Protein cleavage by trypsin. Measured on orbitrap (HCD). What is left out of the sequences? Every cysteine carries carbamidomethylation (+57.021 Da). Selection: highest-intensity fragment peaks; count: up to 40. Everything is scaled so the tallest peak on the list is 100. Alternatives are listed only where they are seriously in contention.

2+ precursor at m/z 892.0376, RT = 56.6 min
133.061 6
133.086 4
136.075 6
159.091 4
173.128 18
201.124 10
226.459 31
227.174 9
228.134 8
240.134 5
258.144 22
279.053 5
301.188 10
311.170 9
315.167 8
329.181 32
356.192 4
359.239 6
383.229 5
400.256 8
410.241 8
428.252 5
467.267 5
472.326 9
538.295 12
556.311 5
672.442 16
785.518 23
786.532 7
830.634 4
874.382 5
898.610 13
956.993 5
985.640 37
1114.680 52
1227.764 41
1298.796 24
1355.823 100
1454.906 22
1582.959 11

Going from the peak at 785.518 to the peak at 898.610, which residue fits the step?
The peaks are 113.092 apart, matching leucine or isoleucine (L/I) with residue mass 113.084.

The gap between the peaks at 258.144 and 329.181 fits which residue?
The spacing comes out at 71.037. That corresponds to alanine (A), residue mass 71.037.

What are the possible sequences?
SIGAVGALESILTVLALR - 99%

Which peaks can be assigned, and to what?
359.239: y3; 472.326: y4; 672.442: y6; 785.518: y7; 898.610: y8; 985.640: y9; 1114.680: y10; 1227.764: y11; 1298.796: y12; 1355.823: y13; 1454.906: y14; 1582.959: y16; 201.124: b2; 258.144: b3; 329.181: b4; 428.252: b5; 556.311: b7; 240.134: b3-18; 311.170: b4-18; 410.241: b5-18; 467.267: b6-18; 538.295: b7-18; 173.128: a2; 301.188: a4; 400.256: a5; 227.174: internal IL; 228.134: internal GAV

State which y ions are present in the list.
y3, y4, y6, y7, y8, y9, y10, y11, y12, y13, y14 and y16.

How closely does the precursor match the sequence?
The calculated m/z is 892.0380, so the error is -0.5 ppm.

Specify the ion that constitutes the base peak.
m/z 1355.823 is y13: the last 13 residues (GALESILTVLALR), charge 1+.

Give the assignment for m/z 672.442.
What appears at m/z 672.442 is y6, namely the last 6 residues (TVLALR), charge 1+.